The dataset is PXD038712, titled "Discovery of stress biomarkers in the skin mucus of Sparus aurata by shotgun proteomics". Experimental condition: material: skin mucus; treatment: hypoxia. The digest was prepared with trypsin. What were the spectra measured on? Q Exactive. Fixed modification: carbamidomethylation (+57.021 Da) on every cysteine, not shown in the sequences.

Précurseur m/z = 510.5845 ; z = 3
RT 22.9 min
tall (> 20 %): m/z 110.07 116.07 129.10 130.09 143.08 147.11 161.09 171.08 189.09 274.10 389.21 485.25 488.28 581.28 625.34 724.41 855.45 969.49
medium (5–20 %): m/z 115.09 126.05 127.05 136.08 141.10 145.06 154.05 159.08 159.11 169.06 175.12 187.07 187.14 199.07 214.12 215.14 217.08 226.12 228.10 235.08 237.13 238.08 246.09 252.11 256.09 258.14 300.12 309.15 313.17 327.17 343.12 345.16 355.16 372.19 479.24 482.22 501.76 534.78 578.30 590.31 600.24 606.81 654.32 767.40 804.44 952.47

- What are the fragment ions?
  147.11: y1+, 389.21: y3+, 488.28: y4+, 625.34: y5+, 313.17: y5++, 724.41: y6+, 855.45: y7+, 969.49: y8+, 485.25: y8++, 534.78: y9++, 578.30: y10++, 606.81: y11++, 189.09: b2+, 129.10: y1-H2O+, 130.09: y1-NH3+, 258.14: y2-NH3+, 372.19: y3-NH3+, 952.47: y8-NH3+, 171.08: b2-H2O+, 300.12: b3-H2O+, 161.09: a2+, 127.05: GS-H2O internal, 145.06: GS internal, 159.08: EG-CO internal, 169.06: EG-H2O internal, 187.07: EG internal, 199.07: SE-H2O internal, 214.12: VN internal, 217.08: SE internal, 237.13: VH internal, 246.09: NM internal, 256.09: SEG-H2O internal, 274.10: SEG internal, 345.16: VNM internal, 479.24: HVNQ internal, 482.22: NMVH internal, 110.07: immonium H

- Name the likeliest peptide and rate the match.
  TSEGSVNMVHVNQK [99%]

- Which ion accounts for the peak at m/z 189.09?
  m/z 189.09 corresponds to b2+, i.e. the first 2 residues (TS), charge 1+.